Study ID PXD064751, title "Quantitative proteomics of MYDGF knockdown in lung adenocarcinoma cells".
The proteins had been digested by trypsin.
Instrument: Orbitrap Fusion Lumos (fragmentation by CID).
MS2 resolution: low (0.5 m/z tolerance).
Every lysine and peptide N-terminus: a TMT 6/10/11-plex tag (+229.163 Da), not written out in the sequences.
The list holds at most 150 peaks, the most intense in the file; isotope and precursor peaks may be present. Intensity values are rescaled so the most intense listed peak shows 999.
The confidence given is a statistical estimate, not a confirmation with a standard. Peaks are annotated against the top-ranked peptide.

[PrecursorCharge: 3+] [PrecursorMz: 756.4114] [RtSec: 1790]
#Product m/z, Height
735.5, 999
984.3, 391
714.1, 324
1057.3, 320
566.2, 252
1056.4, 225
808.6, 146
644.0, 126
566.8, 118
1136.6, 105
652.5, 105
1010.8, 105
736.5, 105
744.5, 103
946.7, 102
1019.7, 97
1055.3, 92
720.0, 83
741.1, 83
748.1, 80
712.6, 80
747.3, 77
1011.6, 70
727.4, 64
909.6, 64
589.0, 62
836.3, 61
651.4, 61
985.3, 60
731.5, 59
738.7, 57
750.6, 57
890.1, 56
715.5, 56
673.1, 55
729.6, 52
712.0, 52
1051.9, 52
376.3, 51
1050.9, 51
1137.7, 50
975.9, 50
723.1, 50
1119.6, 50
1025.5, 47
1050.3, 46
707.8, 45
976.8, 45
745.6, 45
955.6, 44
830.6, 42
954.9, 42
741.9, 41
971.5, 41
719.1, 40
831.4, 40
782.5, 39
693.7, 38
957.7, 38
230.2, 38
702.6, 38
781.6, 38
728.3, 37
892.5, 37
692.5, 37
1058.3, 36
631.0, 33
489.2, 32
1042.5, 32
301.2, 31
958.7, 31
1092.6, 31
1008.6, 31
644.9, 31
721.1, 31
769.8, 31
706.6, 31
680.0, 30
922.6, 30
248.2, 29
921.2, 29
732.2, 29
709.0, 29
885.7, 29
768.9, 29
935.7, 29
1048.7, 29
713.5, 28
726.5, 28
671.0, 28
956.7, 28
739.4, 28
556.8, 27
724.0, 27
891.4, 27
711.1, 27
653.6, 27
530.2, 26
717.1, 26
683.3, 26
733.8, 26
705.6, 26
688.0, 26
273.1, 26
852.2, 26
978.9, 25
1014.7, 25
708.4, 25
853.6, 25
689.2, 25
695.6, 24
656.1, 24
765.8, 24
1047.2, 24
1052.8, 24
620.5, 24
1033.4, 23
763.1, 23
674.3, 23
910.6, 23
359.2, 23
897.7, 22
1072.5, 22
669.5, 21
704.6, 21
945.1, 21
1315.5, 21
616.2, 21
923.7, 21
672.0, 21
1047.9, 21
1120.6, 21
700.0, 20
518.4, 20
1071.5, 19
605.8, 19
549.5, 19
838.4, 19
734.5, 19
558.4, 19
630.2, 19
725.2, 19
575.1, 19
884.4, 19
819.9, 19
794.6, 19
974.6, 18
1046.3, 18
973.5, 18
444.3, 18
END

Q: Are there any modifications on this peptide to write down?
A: No, nothing to report.

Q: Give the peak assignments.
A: 376.3 (y1 +K), 652.5 (y3 +YL), 909.6 (y6 +GAE), 1008.6 (y7 +V), 1136.6 (y8 +Q), 984.3 (y15 2+), 301.2 (b1 +A), 731.5 (b5), 566.2 (b8 2+ +RED), 808.6 (b13 2+), 946.7 (b15 2+ +YL), 653.6 (y3 iso1), 910.6 (y6 iso1), 1137.7 (y8 iso1)

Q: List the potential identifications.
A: {"APGFEREDQVGAEYLK": "firm"}

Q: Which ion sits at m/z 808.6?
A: m/z 808.6 is b13 2+: the first 13 residues (APGFEREDQVGAE), charge 2+.

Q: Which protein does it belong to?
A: RING finger protein unkempt homolog (UNK, Q9C0B0), residues 415 to 430.